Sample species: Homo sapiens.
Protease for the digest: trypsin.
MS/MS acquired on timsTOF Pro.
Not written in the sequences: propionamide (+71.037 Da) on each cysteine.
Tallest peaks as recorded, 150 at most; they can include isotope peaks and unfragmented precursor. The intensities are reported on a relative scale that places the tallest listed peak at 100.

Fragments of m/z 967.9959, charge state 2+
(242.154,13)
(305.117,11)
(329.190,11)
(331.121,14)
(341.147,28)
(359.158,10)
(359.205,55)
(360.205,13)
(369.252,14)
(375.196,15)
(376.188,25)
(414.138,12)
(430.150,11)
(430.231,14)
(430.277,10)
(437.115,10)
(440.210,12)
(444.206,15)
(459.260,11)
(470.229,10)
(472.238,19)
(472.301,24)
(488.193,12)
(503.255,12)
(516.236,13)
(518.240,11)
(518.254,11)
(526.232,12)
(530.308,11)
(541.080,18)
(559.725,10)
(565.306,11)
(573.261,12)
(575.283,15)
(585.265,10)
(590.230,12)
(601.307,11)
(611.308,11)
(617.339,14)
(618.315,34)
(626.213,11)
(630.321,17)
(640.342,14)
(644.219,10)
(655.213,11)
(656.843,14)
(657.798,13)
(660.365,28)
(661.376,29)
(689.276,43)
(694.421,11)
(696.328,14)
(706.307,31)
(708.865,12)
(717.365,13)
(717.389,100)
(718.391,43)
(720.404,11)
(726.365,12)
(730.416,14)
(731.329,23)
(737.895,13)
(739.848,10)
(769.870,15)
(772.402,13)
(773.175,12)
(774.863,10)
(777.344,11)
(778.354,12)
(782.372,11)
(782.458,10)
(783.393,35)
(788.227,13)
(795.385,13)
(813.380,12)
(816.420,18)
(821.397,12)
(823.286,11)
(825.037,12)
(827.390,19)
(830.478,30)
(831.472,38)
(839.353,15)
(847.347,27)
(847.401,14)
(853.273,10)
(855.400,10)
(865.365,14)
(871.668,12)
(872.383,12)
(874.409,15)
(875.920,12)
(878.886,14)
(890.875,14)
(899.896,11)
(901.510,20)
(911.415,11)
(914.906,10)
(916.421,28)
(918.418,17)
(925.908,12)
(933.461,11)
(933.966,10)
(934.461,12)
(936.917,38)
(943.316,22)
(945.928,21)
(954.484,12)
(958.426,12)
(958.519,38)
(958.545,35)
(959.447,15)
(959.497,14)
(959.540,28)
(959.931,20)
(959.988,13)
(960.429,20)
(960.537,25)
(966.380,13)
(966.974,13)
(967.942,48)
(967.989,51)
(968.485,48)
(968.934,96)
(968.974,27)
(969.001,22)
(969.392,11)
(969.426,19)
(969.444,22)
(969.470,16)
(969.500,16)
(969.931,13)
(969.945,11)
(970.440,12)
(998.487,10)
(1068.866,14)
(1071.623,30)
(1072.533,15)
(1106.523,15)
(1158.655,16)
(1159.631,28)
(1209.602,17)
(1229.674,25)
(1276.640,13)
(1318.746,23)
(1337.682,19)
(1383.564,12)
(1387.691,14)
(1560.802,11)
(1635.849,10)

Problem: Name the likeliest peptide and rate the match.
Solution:
* DFLSNEASLGAIGTSLPSR (very strong)

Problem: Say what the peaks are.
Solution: 359.21 y3, 660.37 y6, 717.39 y7, 830.48 y8, 901.51 y9, 958.52 y10, 1071.62 y11, 1158.66 y12, 1229.67 y13, 376.19 b3, 706.31 b6, 777.34 b7, 689.28 b6-NH3, 847.35 b8-NH3, 959.45 b9-H2O, 959.50 p-NH3^2+, 360.21 y3 M+1, 718.39 y7 M+1

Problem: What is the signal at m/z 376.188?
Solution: Ion b3 is the peak at m/z 376.188: the first 3 residues (DFL), charge 1+.